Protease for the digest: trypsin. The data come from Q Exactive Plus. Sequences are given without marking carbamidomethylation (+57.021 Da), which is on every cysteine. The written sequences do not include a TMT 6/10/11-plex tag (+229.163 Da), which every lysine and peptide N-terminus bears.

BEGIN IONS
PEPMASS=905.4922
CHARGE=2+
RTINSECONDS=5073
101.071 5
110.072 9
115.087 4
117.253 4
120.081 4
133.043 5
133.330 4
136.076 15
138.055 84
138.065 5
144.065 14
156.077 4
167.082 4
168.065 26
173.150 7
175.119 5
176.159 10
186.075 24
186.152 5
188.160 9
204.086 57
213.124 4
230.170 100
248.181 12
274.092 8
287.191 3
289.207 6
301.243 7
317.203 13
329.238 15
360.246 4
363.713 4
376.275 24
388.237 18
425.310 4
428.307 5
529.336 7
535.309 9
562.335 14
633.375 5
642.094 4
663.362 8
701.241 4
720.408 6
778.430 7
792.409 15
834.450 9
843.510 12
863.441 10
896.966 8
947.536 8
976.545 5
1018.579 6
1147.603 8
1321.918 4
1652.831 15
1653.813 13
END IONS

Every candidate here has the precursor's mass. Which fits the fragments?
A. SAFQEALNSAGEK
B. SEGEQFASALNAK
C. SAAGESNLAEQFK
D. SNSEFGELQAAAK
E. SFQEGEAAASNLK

Select A (SAFQEALNSAGEK). Ion types: b and y; matched: 15 for A, 2 for B, 3 for C, 2 for D and 2 for E.

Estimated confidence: 99%
Fragment assignments: 230.170 = cleaved tag, 376.275 = y1, 388.237 = b2, 792.409 = b5, 562.335 = y3, 317.203 = b1, 863.441 = b6, 535.309 = b3, 834.450 = y6, 1147.603 = y9, 896.966 = parent-NH3++, 663.362 = b4, 947.536 = y7, 289.207 = a1, 1018.579 = y8, 720.408 = y5, 101.071 = imm. Q, 633.375 = y4, 976.545 = b7, 120.081 = imm. F, 360.246 = a2